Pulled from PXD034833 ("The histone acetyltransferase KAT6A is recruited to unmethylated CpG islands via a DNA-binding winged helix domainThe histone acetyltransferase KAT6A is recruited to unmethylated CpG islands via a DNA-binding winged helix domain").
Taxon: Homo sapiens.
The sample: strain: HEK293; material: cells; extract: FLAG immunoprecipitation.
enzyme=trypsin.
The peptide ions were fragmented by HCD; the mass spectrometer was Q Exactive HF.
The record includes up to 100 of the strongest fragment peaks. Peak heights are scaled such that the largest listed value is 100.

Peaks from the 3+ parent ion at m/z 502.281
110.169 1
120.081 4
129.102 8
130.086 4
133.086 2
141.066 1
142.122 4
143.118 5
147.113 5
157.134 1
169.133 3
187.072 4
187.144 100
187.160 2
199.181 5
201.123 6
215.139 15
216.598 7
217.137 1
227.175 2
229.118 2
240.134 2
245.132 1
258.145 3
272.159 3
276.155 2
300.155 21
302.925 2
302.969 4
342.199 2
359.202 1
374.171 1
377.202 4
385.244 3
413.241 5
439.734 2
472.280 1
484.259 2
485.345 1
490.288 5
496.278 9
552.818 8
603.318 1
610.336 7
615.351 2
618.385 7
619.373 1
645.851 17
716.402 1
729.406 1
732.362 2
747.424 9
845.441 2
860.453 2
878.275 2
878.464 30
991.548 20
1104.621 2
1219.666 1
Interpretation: TLADIIMEKLTEK
Confidence: firm, 99%
Calculated mass: 1503.8218 Da; Neutral mass: 1503.821 Da
Peak identities:
129.102,y1-H2O
130.086,y1-NH3
147.113,y1
187.072,AD internal
187.144,a2
199.181,II-CO internal
201.123,DI-CO internal
215.139,b2
217.137,IM-CO internal
227.175,II internal
229.118,DI internal
245.132,IM internal
258.145,y2-H2O
276.155,y2
300.155,LAD internal
342.199,DII internal
374.171,IME internal
377.202,y3
413.241,LADI internal
439.734,y7(2+)
472.280,y4-H2O
490.288,y4
496.278,y8(2+)
552.818,y9(2+)
610.336,y10(2+)
618.385,y5
645.851,y11(2+)
729.406,y6-H2O
747.424,y6
860.453,y7-H2O
878.464,y7
991.548,y8
1219.666,y10